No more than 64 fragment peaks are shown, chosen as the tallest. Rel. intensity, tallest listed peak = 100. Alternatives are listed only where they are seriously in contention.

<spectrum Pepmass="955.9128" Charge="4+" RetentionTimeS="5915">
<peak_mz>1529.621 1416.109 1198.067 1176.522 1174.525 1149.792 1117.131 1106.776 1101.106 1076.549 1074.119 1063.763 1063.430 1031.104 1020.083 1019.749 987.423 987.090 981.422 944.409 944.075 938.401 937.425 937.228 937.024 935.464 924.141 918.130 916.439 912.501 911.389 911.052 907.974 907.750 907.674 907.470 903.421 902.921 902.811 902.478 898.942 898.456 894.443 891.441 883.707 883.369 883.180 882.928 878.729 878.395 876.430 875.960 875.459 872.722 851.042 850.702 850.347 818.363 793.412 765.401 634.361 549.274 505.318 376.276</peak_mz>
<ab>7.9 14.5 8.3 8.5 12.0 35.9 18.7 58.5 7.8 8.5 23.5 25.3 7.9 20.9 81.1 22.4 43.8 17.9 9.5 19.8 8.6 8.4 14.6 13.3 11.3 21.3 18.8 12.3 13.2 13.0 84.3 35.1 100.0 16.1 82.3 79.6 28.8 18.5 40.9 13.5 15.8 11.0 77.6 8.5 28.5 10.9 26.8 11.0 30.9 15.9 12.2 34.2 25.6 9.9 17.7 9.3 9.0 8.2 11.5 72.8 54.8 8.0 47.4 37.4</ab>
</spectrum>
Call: [+229.1629]-NK[+229.1629]NS[+79.9663]DK[+229.1629]S[+79.9663]ET[+79.9663]NDEEEVT[+79.9663]VEMEEK[+229.1629]
Assignment confidence: fair, 80%
Neutral mass: 3819.622 Da
What each peak is: 376.276 -> y1, 505.318 -> y2, 549.274 -> b5²⁺, 634.361 -> y3, 765.401 -> y4, 876.430 -> y5-H2O, 894.443 -> y5, 1076.549 -> y7-H3PO4, 1174.525 -> y7

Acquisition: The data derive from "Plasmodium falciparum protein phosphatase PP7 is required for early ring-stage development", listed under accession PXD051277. Sample from Plasmodium falciparum 3D7. Conditions of this sample: strain: 3D7 DiCre PP7-HA:loxP; material: schizonts (saponin-lysed parasite pellet); medium: RPMI 1640 with Albumax II in human erythrocytes; extract: SMOAC phosphopeptide enrichment, basic reversed-phase fractionation; tmt channels: vehicle (DMSO) vs rapamycin-induced PP7 disruption, 5 each; fraction: fraction 4. Enzyme used for proteolysis: trypsin. Fragment spectra were generated by CID and measured on Orbitrap Eclipse.